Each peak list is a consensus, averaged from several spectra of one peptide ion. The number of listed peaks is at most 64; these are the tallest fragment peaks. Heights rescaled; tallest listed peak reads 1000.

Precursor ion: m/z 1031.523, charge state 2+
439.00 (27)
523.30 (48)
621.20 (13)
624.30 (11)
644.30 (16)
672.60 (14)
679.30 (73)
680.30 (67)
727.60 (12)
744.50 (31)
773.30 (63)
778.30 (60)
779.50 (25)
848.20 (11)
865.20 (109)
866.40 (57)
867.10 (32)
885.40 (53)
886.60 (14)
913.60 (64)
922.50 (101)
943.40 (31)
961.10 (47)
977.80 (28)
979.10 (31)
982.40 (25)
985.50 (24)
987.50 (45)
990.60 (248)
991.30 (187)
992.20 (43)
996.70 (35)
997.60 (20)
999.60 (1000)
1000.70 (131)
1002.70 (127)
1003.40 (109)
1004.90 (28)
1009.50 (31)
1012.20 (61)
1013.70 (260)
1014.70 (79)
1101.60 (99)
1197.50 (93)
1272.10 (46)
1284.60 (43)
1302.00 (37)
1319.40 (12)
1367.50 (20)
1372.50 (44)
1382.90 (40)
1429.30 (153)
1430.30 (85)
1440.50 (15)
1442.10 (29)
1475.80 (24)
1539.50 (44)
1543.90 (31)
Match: AM[Oxidation]ETALGTGLVHSVGVSNFR [99%]
Mods: oxidation on M2; Elemental formula: C88H144N26O29S; Calculated monoisotopic mass: 2061.0313 Da; Backbone bonds with an ion: 7 of 19; Protein's organism: Schizosaccharomyces pombe; Stretches of unproven order: A1-M2, E3-L10, G15-V16, S17-R20
Peak labels:
523.30 → y4
679.30 → y6
773.30 → b8-H2O
778.30 → y7
865.20 → y8
922.50 → y18++
943.40 → b10-H2O
985.50 → y9-NH3
1002.70 → y9
1101.60 → y10
1197.50 → b12
1284.60 → b13

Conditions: Origin (species): Schizosaccharomyces pombe. Tandem mass spectra were obtained by CID. The fragment scans are low resolution (about ±0.5 m/z).